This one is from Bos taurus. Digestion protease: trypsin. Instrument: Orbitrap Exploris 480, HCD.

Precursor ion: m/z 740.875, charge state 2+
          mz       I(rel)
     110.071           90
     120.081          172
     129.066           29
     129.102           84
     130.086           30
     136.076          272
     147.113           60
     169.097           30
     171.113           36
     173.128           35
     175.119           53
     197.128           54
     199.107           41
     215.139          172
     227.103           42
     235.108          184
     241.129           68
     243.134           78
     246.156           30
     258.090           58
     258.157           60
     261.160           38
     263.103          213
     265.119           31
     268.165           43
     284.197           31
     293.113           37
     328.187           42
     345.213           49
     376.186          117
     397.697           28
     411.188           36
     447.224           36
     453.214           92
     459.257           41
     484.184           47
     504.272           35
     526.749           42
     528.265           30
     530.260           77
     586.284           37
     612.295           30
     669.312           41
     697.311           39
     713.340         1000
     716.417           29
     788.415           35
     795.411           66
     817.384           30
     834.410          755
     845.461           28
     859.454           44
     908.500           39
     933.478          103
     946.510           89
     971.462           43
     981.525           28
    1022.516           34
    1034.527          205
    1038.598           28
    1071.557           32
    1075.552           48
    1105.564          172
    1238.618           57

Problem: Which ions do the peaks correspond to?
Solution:
| m/z | ion |
|---|---|
| 120.081 | imm. F |
| 136.076 | imm. Y |
| 169.097 | internal PA |
| 175.119 | y1+ |
| 197.128 | internal VP |
| 235.108 | a2+ |
| 246.156 | y2+ |
| 261.160 | internal FL |
| 263.103 | b2+ |
| 268.165 | internal VPA |
| 376.186 | b3+ |
| 447.224 | b4+ |
| 530.260 | b5-H2O+ |
| 817.384 | y7-NH3+ |
| 834.410 | y7+ |
| 933.478 | y8+ |
| 1034.527 | y9+ |
| 1105.564 | y10+ |

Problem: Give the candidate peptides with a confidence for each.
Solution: DFLATVPAYQEAR (confidence 0.99)

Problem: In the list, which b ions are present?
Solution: b2, b3 and b4.